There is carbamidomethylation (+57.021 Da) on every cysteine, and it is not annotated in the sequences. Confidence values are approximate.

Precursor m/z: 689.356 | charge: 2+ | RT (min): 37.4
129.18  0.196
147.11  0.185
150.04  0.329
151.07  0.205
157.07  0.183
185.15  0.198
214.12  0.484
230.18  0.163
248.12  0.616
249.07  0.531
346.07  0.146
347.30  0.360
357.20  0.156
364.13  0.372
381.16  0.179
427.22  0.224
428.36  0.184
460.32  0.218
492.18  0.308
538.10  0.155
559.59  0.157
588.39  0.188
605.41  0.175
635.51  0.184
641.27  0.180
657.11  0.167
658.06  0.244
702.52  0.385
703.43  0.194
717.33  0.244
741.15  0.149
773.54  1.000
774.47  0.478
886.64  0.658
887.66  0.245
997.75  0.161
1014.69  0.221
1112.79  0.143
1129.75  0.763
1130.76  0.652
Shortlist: {"TM[Oxidation]DQLANQLVTK": "99%"}
Mods: oxidation on M2
Molecular formula: C57H100N16O21S
Monoisotopic mass: 1376.6970 Da
Explained intensity: 63%
Bonds covered: 10 of 11
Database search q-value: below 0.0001
Observed mass: 1376.697 Da
Annotation:
* 773.54 = y7
* 1129.75 = y10
* 886.64 = y8
* 1130.76 = y10 iso1
* 248.12 = y2
* 774.47 = y7 iso1
* 702.52 = y6
* 364.13 = b3
* 347.30 = y3
* 492.18 = b4
* 887.66 = y8 iso1
* 1014.69 = y9
* 460.32 = y4
* 129.18 = y1-H2O
* 703.43 = y6 iso1
* 588.39 = y5
* 147.11 = y1
* 605.41 = b5
* 230.18 = y2-H2O
* 346.07 = b3-H2O

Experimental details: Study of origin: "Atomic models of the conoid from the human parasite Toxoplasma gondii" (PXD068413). Derived from Toxoplasma gondii. Peptides were produced with trypsin as the protease. Measurements were performed with Orbitrap Eclipse as the instrument. Fragment tolerance: 0.5 m/z.